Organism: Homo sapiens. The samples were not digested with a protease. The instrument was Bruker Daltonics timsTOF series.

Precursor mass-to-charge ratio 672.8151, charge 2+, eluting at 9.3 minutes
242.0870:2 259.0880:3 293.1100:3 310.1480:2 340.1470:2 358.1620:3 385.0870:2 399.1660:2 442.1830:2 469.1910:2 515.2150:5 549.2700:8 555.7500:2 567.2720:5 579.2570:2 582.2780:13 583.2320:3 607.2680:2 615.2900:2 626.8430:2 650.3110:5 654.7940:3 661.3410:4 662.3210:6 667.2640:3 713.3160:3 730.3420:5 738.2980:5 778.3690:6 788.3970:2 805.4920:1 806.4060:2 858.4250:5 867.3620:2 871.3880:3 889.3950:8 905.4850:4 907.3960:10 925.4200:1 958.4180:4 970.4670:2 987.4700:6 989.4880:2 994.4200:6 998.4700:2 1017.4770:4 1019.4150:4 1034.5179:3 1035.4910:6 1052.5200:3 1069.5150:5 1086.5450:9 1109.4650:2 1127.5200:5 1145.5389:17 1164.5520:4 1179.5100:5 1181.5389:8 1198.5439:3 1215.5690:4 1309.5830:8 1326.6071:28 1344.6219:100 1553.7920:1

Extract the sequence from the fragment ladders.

Neutral mass 1343.616 Da (precursor m/z 672.8151, 2+).

y series, C-terminal end first, starting from the mass of water plus a proton (19.018):
y2 310.1480: +291.1302 = perhaps Q + Y (order unknown)
y4 567.2720: +257.1240 = perhaps A + W, or E + K (order unknown)
y5 730.3420: +163.0700 = Y
y6 858.4250: +128.0830 = K
y7 987.4700: +129.0450 = E
y8 1086.5450: +99.0750 = V
y9 1215.5690: +129.0240 = E
Gap between the last y ion and the whole peptide (MH+): 129.05 = E

b-ion series, N-terminus onward, starting at 1.007 (a proton):
b2 259.0880: +258.0807 = tentatively E + E
b3 358.1620: +99.0740 = V
b5 615.2900: +257.1280 = perhaps A + W, or E + K (order unknown)
b6 778.3690: +163.0790 = Y
b7 907.3960: +129.0270 = E
b8 1035.4910: +128.0950 = K
The gap from the last b ion to the whole peptide (MH+, less water) is 291.12, which corresponds to perhaps Q + Y (order unknown)

These singly charged ions give only part of the sequence: EEVEKYEK<291.1302>.

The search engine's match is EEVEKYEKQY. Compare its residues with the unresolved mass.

- QY: calculated 291.122, observed 291.1302
Calculated mass 1343.625 Da; observed 1343.616 Da.

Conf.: 0.99
Fragment assignments: precursor at 1344.6219 | b9-H2O at 1145.5389 | b9++ at 582.2780 | b7 at 907.3960 | y8 at 1086.5450 | b7-H2O at 889.3950 | y4-H2O at 549.2700 | y7 at 987.4700 | b6 at 778.3690 | b8 at 1035.4910 | y6 at 858.4250 | y5 at 730.3420 | y4 at 567.2720 | y8-NH3 at 1069.5150 | y9 at 1215.5690 | b8-H2O at 1017.4770 | b2 at 259.0880 | y5-NH3 at 713.3160 | b3 at 358.1620 | y9-NH3 at 1198.5439 | y2-NH3 at 293.1100 | b5 at 615.2900 | b3-H2O at 340.1470 | b4-H2O at 469.1910 | y7-NH3 at 970.4670 | y2 at 310.1480